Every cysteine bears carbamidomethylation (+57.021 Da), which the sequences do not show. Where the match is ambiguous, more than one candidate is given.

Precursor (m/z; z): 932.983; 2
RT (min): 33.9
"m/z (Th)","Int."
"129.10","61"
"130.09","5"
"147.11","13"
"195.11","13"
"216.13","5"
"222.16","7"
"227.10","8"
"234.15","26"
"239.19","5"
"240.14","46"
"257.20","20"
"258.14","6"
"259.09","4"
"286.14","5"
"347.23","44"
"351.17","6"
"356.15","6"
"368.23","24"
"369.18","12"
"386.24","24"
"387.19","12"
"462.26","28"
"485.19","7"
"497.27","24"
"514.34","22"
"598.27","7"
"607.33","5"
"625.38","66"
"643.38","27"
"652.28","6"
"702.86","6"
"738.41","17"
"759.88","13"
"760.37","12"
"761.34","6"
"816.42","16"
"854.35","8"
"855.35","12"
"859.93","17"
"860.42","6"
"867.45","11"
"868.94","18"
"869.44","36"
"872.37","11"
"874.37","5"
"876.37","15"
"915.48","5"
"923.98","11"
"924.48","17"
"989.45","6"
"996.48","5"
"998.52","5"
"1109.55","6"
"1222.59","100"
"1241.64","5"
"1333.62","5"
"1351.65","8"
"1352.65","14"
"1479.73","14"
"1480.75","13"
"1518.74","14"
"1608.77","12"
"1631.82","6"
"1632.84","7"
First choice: KKEKEPEEELYDLSK
Conf.: 0.99
PTMs: none | Calculated monoisotopic mass: 1863.9466 Da | Source protein: Fermitin family homolog 3 (FERMT3, Q86UX7) | Position in protein: 152-166 | Protein's organism: Homo sapiens | Order taken from the database: P6-E7, L10-Y11
Identified fragments: y1 147.11, y2 234.15, y3 347.23, y4 462.26, y6 738.41, y7 867.45, y8 996.48, y10 1222.59, y11 1351.65, y12 1479.73, y13 1608.77, y14^2 868.94, b2 257.20, b3 386.24, b4 514.34, b5 643.38, b8 998.52, b12 1518.74, b12^2 759.88, b13 1631.82, b13^2 816.42, b14^2 859.93, y1-18 129.10, y1-17 130.09, y2-18 216.13, y11-18 1333.62, y14-17^2 860.42, b2-18 239.19, b3-18 368.23, b9-18 1109.55, p-18^2 923.98, p-17^2 924.48, internal-EP 227.10, internal-KE-18 240.14, internal-KE 258.14, internal-EE 259.09, internal-EPE 356.15, internal-EKE-18 369.18, internal-EKE 387.19, internal-EPEE 485.19, internal-PEEEL 598.27, internal-PEEELY 761.34, y14^2 iso1 869.44

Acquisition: The sample comes from Homo sapiens. Digest: trypsin. The method of fragmentation was HCD.